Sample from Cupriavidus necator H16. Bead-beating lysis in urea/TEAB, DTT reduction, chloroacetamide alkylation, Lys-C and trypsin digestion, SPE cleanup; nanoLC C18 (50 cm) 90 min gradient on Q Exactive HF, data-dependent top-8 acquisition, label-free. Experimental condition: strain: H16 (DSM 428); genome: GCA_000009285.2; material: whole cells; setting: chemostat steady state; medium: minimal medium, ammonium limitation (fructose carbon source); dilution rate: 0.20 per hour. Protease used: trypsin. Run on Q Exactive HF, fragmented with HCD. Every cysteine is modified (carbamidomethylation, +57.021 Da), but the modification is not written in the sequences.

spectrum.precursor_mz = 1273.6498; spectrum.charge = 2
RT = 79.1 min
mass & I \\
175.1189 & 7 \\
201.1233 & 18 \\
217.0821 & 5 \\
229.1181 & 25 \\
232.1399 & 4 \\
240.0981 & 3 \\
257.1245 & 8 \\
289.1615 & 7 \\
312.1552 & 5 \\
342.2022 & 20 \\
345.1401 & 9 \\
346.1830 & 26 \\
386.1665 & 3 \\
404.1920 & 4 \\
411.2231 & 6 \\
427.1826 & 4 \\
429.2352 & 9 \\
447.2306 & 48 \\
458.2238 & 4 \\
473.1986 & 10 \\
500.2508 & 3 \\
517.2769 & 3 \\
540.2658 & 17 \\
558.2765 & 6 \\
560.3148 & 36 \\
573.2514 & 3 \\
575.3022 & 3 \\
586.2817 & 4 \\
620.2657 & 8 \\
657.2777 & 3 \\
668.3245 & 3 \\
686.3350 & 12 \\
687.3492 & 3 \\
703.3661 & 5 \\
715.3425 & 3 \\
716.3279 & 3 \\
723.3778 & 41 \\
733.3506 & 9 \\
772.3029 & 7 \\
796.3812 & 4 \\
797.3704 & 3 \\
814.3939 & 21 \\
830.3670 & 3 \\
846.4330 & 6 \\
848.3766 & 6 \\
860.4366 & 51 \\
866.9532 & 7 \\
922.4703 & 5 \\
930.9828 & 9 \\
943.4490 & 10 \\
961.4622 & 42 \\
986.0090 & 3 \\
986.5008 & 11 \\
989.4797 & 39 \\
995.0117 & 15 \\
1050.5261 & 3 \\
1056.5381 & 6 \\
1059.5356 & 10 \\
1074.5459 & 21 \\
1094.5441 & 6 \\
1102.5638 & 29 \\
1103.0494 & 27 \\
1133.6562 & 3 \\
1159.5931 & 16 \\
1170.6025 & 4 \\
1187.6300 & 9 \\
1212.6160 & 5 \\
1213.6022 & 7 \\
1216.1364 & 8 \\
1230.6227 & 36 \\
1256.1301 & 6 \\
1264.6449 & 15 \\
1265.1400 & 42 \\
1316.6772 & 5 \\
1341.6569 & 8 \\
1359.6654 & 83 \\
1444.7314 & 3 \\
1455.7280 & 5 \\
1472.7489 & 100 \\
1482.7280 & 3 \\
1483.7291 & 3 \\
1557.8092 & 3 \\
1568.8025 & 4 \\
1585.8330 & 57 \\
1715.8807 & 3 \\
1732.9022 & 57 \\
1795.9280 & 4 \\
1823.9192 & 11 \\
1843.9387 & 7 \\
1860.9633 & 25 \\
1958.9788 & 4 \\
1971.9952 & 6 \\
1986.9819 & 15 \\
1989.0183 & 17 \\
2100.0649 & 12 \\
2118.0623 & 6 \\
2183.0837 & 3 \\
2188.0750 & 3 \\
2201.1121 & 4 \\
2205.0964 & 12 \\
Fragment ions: y1 (175.1189) | y2 (232.1399) | y3 (289.1615) | y4 (346.1830) | y5 (447.2306) | y6 (560.3148) | y7 (723.3778) | y8 (860.4366) | y9 (989.4797) | y10 (1102.5638) | y11 (1230.6227) | y12 (1359.6654) | y13 (1472.7489) | y14 (1585.8330) | y15 (1732.9022) | y15(2+) (866.9532) | y16 (1860.9633) | y16(2+) (930.9828) | y17 (1989.0183) | y17(2+) (995.0117) | y18 (2118.0623) | y18(2+) (1059.5356) | y19 (2205.0964) | y19(2+) (1103.0494) | y20(2+) (1159.5931) | y21(2+) (1216.1364) | b2 (229.1181) | b3 (342.2022) | b4 (429.2352) | b5 (558.2765) | b6 (686.3350) | b7 (814.3939) | b8 (961.4622) | b9 (1074.5459) | b10 (1187.6300) | b11 (1316.6772) | b12 (1444.7314) | b13 (1557.8092) | b15 (1823.9192) | b16 (1986.9819) | b17 (2100.0649) | b17(2+) (1050.5261) | b18 (2201.1121) | y11-H2O (1212.6160) | y11-NH3 (1213.6022) | y12-H2O (1341.6569) | y13-NH3 (1455.7280) | y14-NH3 (1568.8025) | y15-NH3 (1715.8807) | y16-NH3 (1843.9387) | y16-NH3(2+) (922.4703) | y17-NH3 (1971.9952) | y17-H2O(2+) (986.0090) | y17-NH3(2+) (986.5008) | y19-NH3 (2188.0750) | y19-NH3(2+) (1094.5441) | b4-H2O (411.2231) | b5-H2O (540.2658) | b6-H2O (668.3245) | b7-H2O (796.3812) | b7-NH3 (797.3704) | b8-H2O (943.4490) | b9-H2O (1056.5381) | b10-NH3 (1170.6025) | b18-H2O (2183.0837) | a2 (201.1233) | a15 (1795.9280) | a16 (1958.9788) | p-H2O(2+) (1264.6449) | p-NH3(2+) (1265.1400) | int(SE) (217.0821) | int(QQ) (257.1245) | int(SEQ) (345.1401) | int(EQQ) (386.1665) | int(QQF) (404.1920) | int(ISEQ) (458.2238) | int(SEQQ) (473.1986) | int(QQFI) (517.2769)
Candidate sequences:
  DIISEQQFIIEQLEHYITGGGR (confidence 99%)
Molecular formula: C113H176N30O37
Matched intensity: 93%
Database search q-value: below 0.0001
Source protein: CBS domain-containing protein (H16_A0062, Q0KFK7)
Location: 125-146
Organism: Cupriavidus necator
Neutral mass: 2545.285 Da